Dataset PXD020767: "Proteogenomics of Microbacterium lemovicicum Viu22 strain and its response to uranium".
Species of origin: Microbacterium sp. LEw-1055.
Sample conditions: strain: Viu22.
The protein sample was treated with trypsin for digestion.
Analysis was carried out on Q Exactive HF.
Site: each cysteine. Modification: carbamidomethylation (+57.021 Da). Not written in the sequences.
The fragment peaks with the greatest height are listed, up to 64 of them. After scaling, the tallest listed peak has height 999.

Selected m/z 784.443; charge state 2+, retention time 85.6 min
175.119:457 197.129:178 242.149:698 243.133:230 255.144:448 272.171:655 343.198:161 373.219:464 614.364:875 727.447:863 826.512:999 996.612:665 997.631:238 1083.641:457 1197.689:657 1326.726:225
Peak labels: 175.119 = y1, 272.171 = y2, 373.219 = y3, 614.364 = y6, 727.447 = y7, 826.512 = y8, 996.612 = y10, 1083.641 = y11, 1197.689 = y12, 1326.726 = y13, 242.149 = b3, 255.144 = y2-NH3, 243.133 = int. LE, 343.198 = int. GAIT
Best hit: GALENSGLVLGAITPR - confident, 99%
Monoisotopic mass: 1566.8730 Da
Matched intensity: 95%
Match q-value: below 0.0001